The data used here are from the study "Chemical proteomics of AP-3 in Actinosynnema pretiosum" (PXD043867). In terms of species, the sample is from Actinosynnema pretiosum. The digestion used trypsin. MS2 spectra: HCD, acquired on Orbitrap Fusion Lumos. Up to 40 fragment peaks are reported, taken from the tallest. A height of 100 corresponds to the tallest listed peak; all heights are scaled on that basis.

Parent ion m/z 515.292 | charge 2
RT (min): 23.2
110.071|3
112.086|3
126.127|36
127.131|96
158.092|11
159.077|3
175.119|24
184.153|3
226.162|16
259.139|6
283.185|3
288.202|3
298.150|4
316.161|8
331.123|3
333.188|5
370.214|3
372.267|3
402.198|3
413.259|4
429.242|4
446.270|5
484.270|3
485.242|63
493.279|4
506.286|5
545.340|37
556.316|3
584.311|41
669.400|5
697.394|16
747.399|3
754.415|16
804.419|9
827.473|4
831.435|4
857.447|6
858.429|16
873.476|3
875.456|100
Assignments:
  175.12 y1+
  333.19 y3+
  446.27 y4+
  545.34 y5+
  747.40 y7+
  804.42 y8+
  370.21 b4+
  485.24 b5+
  584.31 b6+
  697.39 b7+
  754.42 b8+
  158.09 y1-NH3+
  259.14 y2-NH3+
  316.16 y3-NH3+
  429.24 y4-NH3+
  506.29 precursor-H2O++
  159.08 internal GT
  112.09 immonium R-NH3
ID: PKGSDVLGTR - 0.90
Modified residues: none; Explained intensity: 45%; Bond coverage: 8 of 9; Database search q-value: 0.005; From protein: Aspartyl/glutamyl-tRNA(Asn/Gln) amidotransferase subunit B (gatB, A0AA45L493); Observed mass: 1028.569 Da; Specificity: one end was not made by the enzyme; Order not fixed by the main ion series: P1-K2